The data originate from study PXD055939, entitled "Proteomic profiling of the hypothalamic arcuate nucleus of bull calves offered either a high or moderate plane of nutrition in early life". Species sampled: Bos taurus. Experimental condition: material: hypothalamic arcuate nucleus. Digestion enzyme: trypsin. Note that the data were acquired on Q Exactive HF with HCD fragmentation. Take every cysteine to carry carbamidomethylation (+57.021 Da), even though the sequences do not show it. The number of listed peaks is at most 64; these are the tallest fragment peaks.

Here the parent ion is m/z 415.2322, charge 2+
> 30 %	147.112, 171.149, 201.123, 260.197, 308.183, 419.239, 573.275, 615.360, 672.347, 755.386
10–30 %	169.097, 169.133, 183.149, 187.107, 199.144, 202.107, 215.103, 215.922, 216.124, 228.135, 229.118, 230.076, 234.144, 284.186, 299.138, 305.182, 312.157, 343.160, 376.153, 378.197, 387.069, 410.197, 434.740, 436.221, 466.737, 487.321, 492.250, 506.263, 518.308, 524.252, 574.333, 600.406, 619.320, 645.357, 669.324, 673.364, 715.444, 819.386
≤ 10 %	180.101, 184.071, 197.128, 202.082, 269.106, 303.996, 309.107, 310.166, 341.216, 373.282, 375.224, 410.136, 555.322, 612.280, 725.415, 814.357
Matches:
1. VDPVFPR	75%
Annotated peaks: 187.11 a2; 215.10 b2; 308.18 y5²⁺; 312.16 b3; 419.24 y3; 518.31 y4; 615.36 y5
Another precursor seems to contribute: VVDLM[+15.9949]VHMASK [z=3] - 147.11 y1; 199.14 b2; 234.14 y2; 305.18 y3; 436.22 y4; 672.35 y6; 819.39 y7